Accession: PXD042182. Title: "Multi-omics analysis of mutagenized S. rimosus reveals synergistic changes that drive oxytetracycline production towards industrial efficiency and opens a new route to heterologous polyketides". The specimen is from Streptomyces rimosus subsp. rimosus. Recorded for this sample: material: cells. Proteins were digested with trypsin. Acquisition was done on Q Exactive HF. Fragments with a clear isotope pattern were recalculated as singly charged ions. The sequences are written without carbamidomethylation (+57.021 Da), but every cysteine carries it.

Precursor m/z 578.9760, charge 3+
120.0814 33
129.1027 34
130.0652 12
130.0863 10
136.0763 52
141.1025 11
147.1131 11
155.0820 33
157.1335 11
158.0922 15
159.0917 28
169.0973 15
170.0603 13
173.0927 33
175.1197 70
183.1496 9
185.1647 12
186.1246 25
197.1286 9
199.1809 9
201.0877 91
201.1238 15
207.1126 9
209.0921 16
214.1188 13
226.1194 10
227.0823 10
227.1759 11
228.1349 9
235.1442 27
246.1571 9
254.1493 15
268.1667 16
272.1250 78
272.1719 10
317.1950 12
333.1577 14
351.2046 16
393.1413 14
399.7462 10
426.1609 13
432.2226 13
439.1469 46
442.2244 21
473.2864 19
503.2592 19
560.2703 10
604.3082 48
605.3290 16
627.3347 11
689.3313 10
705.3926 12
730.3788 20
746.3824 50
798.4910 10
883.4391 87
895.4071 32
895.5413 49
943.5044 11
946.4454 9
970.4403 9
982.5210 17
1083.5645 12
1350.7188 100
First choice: AEALPGITVHGTDAQVR (almost certain)
Mods: none
Calculated monoisotopic mass: 1733.9060 Da
Precursor error: +0.1 ppm
Intensity explained: 44%
Source protein: peptidyl-tRNA hydrolase (SRIMR7_08650, A0ABY3YW45)
Organism: Streptomyces rimosus
Identified fragments:
| m/z | ion |
|---|---|
| 175.1197 | y1 |
| 473.2864 | y4 |
| 746.3824 | y7 |
| 883.4391 | y8 |
| 442.2244 | y8(2+) |
| 1083.5645 | y10 |
| 627.3347 | y12(2+) |
| 1350.7188 | y13 |
| 201.0877 | b2 |
| 272.1250 | b3 |
| 158.0922 | y1-NH3 |
| 173.0927 | a2 |
| 155.0820 | PG internal |
| 201.1238 | TV internal |
| 228.1349 | QV internal |
| 268.1667 | LPG internal |